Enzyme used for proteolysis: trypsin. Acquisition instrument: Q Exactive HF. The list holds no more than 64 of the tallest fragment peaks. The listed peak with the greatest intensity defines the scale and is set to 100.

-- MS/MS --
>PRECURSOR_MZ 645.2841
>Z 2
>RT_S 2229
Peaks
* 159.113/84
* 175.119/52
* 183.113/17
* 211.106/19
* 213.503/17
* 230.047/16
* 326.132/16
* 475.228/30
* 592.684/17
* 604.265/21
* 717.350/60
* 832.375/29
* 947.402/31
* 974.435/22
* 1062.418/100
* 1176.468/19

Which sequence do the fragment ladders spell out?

Given a precursor m/z of 645.2841 and a charge of 2+, the neutral mass equals 1288.554 Da.

Take water plus a proton (19.018) as the start and read the y series from the C-terminus:
y1 175.119: +156.101 = R
y(n) 475.228: +300.109 = maybe H + Y, or N + W; order not shown
y(n) 604.265: +129.037 = E
y(n) 717.350: +113.085 = L/I
y(n) 832.375: +115.025 = D
y(n) 947.402: +115.027 = D
y(n) 1062.418: +115.016 = D
y(n) 1176.468: +114.050 = N
Gap between the last y ion and the whole peptide (MH+): 113.09 = L/I

Reading, N- to C-terminus: LNDDDLE<300.109>R (unresolved stretches are given as masses). Leu and Ile weigh the same, so both are written L.

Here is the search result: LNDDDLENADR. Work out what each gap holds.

The gap of 300.109 is NAD, calculated 300.107.
Calculated mass 1288.553 Da; observed 1288.554 Da.

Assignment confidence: high, 99%
Peak assignments:
175.119: y1
211.106: b2-NH3
326.132: b3-NH3
475.228: y4
604.265: y5
717.350: y6
832.375: y7
947.402: y8
1062.418: y9
1176.468: y10